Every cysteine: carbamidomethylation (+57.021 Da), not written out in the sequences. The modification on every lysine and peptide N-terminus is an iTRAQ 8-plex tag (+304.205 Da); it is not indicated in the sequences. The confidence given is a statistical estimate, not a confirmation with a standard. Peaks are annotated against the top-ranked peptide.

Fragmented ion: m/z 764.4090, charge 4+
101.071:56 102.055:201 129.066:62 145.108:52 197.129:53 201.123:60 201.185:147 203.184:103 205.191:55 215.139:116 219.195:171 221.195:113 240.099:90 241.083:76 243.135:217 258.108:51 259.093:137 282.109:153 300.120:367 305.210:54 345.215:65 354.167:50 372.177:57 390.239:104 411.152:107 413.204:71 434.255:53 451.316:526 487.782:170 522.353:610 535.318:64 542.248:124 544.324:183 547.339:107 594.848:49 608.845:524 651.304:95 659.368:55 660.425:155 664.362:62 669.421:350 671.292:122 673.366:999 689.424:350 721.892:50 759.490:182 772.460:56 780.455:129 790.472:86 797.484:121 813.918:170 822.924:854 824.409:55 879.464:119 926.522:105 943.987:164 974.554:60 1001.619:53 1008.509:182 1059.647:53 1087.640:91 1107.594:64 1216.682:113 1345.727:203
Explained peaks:
101.071: imm(Q)
102.055: imm(E)
201.123: internal SL
215.139: internal LE-CO
240.099: internal EQ-H2O
241.083: internal EE-H2O
243.135: internal LE
258.108: internal EQ
259.093: internal EE
282.109: internal PSD-H2O
300.120: internal PSD
305.210: tag ion
345.215: b3++
354.167: internal LEE-H2O
372.177: internal LEE
413.204: internal PSDL
451.316: y1
487.782: b6++
522.353: y2
535.318: b7-H2O++
542.248: internal PSDLE
544.324: b7++
608.845: b8++
664.362: b9-H2O++
669.421: y3
671.292: internal PSDLEE
673.366: b9++
689.424: b3
721.892: b10++
772.460: b4-H2O
780.455: y4-NH3
790.472: b4
797.484: y4
813.918: b12-H2O++
822.924: b12++
879.464: b13++
926.522: y5
943.987: b14++
974.554: b6
1008.509: b15++
1059.647: a7
1087.640: b7
1216.682: b8
1345.727: b9
Peptide matches:
- RIDTPSLEEPSDLEELEQFAK - 0.99
PTMs: only the fixed ones
Formula: C120[13C]14H216N32[15N]2O46
Explained intensity: 82%
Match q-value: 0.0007
Stretches of unproven order: R1-D3, P5-S6, S11-D12

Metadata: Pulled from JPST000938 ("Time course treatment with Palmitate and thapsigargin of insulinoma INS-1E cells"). Organism(s): Rattus rattus. Sample details: material: INS-1E insulinoma cells; strain: INS-1E. The proteins had been digested by trypsin. Instrument used: LTQ Orbitrap Velos. Fragmentation used: HCD.